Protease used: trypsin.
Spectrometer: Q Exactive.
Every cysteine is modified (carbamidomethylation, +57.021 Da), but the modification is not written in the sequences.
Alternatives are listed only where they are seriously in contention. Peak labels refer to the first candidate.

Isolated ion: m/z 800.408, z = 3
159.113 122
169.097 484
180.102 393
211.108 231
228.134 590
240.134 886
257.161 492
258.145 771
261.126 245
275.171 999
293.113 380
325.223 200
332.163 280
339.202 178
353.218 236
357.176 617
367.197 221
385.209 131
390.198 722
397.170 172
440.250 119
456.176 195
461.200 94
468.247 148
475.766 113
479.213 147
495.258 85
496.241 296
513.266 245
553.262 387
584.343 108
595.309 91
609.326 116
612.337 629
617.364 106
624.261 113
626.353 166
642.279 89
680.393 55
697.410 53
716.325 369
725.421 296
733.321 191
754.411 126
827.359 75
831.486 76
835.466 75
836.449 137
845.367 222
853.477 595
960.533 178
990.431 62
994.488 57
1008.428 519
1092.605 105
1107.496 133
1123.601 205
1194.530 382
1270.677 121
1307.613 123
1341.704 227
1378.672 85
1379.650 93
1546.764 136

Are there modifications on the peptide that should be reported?
Yes, the peptide bears deamidation on N19.

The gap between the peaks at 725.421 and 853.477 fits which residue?
The spacing comes out at 128.056. That corresponds to glutamine (Q), residue mass 128.059.

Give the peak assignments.
mz,ion
275.17,y2
390.20,y3
553.26,y4
716.33,y5
845.37,y6
1008.43,y7
1107.50,y8
1194.53,y9
1307.61,y10
228.13,b2
357.18,b3
513.27,b5
612.34,b6
725.42,b7
853.48,b8
1092.61,b11
257.16,y2-H2O
258.15,y2-NH3
827.36,y6-H2O
211.11,b2-NH3
495.26,b5-H2O
496.24,b5-NH3
595.31,b6-NH3
835.47,b8-H2O
836.45,b8-NH3
584.34,a6
169.10,PA internal
240.13,PAA internal
293.11,YE internal
339.20,LQP internal
353.22,PAAI internal
385.21,EVGV internal
440.25,PAAIS internal
456.18,YEY internal
479.21,SVYE internal

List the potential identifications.
* VQEVGVLQPAAISVYEYYN(deam)QK (high)

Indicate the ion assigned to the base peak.
For m/z 275.171, the assignment is y2: the last 2 residues (QK), charge 1+.

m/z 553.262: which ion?
The peak at m/z 553.262 comes from y4, that is, the last 4 residues (YNQK), charge 1+.

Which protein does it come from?
Complement C3 (LOC106595495, A0A1S3QRL5), residues 1466 to 1486 (shared; other genes: 3).